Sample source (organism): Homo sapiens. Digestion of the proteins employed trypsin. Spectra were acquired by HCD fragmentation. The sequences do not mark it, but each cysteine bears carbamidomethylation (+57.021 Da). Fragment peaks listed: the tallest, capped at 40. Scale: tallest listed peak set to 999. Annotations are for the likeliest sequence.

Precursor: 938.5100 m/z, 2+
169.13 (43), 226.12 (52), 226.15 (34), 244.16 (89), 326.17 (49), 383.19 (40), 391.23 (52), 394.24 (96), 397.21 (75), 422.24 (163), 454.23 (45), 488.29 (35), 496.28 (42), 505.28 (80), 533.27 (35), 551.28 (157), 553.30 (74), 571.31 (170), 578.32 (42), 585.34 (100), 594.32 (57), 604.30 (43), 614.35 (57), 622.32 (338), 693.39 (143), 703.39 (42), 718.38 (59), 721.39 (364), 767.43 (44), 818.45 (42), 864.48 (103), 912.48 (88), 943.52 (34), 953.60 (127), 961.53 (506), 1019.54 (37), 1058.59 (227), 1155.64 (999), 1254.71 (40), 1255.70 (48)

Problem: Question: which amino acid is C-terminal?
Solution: K (lysine).

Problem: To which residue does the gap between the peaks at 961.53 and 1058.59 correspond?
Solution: The two peaks differ by 97.06; this matches proline (P), residue mass 97.05.

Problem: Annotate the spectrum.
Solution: y2 = 244.16, y5 = 571.31, y7 = 767.43, y8 = 864.48, y9 = 961.53, y10 = 1058.59, y11 = 1155.64, y11^2 = 578.32, y12 = 1254.71, b3 = 226.12, b5 = 422.24, b6 = 551.28, b7 = 622.32, b8 = 721.39, b9 = 818.45, y2-H2O = 226.15, y5-H2O = 553.30, y9-H2O = 943.52, b6-H2O = 533.27, b7-H2O = 604.30, a5 = 394.24, a8 = 693.39, internal PVQ[Deamidated] = 326.17, internal GPVQ[Deamidated] = 383.19, internal VPPP = 391.23, internal PVQ[Deamidated]A = 397.21, internal PPPPV = 488.29, internal PVQ[Deamidated]AV = 496.28, internal PPPPPV = 585.34

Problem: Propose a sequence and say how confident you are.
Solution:
#1 PAGPVQ[Deamidated]AVPPPPPVPTEPK (confidence 99%)

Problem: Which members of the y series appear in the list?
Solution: y2, y5, y7, y8, y9, y10, y11 and y12.

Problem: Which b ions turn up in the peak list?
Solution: b3, b5, b6, b7, b8 and b9.

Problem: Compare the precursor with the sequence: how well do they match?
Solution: m/z (calc) = 938.5144; error = -4.7 ppm.